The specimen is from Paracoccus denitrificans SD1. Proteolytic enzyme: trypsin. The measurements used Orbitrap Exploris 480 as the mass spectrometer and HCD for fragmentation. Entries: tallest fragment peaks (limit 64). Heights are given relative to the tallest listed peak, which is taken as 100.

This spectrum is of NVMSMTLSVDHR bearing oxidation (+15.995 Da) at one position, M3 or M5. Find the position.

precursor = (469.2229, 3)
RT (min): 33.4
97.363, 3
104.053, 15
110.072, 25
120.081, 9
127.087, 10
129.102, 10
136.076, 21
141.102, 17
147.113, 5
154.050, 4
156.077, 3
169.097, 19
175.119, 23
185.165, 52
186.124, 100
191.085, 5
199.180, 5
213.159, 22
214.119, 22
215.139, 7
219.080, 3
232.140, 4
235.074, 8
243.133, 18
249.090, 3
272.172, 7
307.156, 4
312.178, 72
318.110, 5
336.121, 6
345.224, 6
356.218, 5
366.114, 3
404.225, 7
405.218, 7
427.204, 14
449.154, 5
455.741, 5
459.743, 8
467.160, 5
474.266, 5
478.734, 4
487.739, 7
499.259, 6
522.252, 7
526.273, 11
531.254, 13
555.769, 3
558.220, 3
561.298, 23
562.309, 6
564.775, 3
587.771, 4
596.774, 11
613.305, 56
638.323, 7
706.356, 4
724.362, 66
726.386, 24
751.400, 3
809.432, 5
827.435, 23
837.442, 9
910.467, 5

Placement on M5 fits y8^2 at 487.739 and y9^2 at 531.254; placement on M3 does not. The site is M5: NVMSM[+15.9949]TLSVDHR.

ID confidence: very strong
Peak identities: 104.053 = imm(M) | 110.072 = imm(H) | 175.119 = y1 | 186.124 = a2 | 191.085 = internal-MS-CO | 214.119 = b2 | 215.139 = internal-TL | 219.080 = internal-MS | 235.074 = internal-SM[+15.9949] | 249.090 = internal-M[+15.9949]T | 307.156 = y5^2 | 312.178 = y2 | 318.110 = internal-SM[+15.9949]T-H2O | 336.121 = internal-SM[+15.9949]T | 366.114 = internal-MSM[+15.9949] | 405.218 = y7-H2O^2 | 427.204 = y3 | 455.741 = y8-CH4SO^2 | 467.160 = internal-MSM[+15.9949]T | 478.734 = y8-H2O^2 | 487.739 = y8^2 | 499.259 = y9-CH4SO^2 | 522.252 = y9-H2O^2 | 526.273 = y4 | 531.254 = y9^2 | 564.775 = y10-CH4SO^2 | 587.771 = y10-H2O^2 | 596.774 = y10^2 | 613.305 = y5 | 726.386 = y6 | 809.432 = y7-H2O | 827.435 = y7 | 910.467 = y8-CH4SO
Further peaks fit a co-eluting peptide: VLYSEIGR (2+, m/z 468.76): 213.159 = b2 | 232.140 = y2 | 345.224 = y3 | 474.266 = y4 | 561.298 = y5 | 724.362 = y6 | 837.442 = y7